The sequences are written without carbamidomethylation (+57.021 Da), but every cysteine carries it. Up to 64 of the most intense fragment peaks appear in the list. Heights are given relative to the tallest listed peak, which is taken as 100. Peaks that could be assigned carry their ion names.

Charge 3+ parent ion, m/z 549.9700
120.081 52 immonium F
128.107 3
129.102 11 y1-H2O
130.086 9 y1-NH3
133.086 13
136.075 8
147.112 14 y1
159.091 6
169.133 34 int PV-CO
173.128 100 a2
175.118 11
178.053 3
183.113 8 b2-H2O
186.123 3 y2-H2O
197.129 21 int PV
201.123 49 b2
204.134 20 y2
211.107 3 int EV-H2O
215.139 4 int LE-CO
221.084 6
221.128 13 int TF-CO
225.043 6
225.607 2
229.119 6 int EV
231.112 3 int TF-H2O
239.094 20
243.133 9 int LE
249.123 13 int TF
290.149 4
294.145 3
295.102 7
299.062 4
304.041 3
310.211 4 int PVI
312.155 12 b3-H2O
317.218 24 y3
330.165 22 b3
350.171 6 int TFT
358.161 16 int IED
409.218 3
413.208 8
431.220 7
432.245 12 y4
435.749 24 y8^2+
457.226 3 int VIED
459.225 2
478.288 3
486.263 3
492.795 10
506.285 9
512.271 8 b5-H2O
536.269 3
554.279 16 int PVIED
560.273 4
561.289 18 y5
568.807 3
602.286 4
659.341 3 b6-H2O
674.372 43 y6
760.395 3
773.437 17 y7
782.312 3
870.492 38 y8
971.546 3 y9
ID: SLEVTFTPVIEDIGK
Confidence in the match: 0.90
Elemental formula: C75H122N16O25
Bonds covered: 11 of 14
From protein: Vascular cell adhesion protein 1 (VCAM1, P19320)
Stretches of unproven order: S1-L2, V4-F6

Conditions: Source species: Homo sapiens. Sample conditions: material: urine; clinical group: healthy; extract: protein fraction (ultrafiltration retentate, digested); fraction: fraction 3-5; method: LC-MS/MS, Q Exactive. MS2 fragmentation method: HCD.